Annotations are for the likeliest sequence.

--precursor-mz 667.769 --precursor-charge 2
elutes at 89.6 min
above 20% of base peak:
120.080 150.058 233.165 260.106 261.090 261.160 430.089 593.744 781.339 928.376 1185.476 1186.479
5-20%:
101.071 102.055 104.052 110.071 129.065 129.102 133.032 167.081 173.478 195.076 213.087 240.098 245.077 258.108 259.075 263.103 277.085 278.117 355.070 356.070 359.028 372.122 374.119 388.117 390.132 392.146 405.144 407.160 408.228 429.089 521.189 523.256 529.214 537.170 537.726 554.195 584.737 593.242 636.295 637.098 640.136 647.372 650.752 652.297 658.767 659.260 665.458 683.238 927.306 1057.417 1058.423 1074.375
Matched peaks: 150.058 y1 +M, 278.117 y2 +Q, 407.160 y3 +E, 554.195 y4 +M(ox), 683.238 y5 +E, 927.306 y7 +DE, 1074.375 y8 +F, 261.160 b2 +FL, 408.228 b3 +F, 523.256 b4 +D, 652.297 b5 +E, 781.339 b6 +E, 928.376 b7 +M(ox), 1057.417 b8 +E, 1185.476 b9 +Q, 260.106 y2-H2O, 261.090 y2-NH3, 390.132 y3-NH3, 537.170 y4-NH3, 233.165 a2, 658.767 prec-H2O++, 659.260 prec-NH3++, 240.098 int(EQ-H2O), 245.077 int(DE), 258.108 int(EQ), 259.075 int(EM(ox)-H2O), 263.103 int(FD), 277.085 int(EM(ox)), 374.119 int(DEE), 392.146 int(FDE), 405.144 int(M(ox)EQ), 521.189 int(FDEE), 101.071 Q immonium, 102.055 E immonium, 104.052 M immonium, 120.080 F immonium, 1058.423 b8 13C, 1186.479 b9 13C
Putative IDs:
1) FLFDEEM(ox)EQM (secure, 99%)
Formula: C58H83N11O21S2
Monoisotopic mass: 1333.5206 Da
Explained intensity: 73%
Bonds covered: 8 of 9
Protein's organism: Homo sapiens
Order taken from the database: F1-L2

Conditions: The sample derives from Homo sapiens. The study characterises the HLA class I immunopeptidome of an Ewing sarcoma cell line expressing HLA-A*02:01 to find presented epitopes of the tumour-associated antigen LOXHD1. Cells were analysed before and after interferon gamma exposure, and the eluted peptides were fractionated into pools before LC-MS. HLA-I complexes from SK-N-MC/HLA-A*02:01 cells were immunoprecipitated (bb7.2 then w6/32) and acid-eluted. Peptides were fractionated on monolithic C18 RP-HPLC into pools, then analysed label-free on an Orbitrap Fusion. Keep in mind that nobody digested this sample with a protease before measuring it. MS/MS on Orbitrap Fusion, fragmentation by HCD.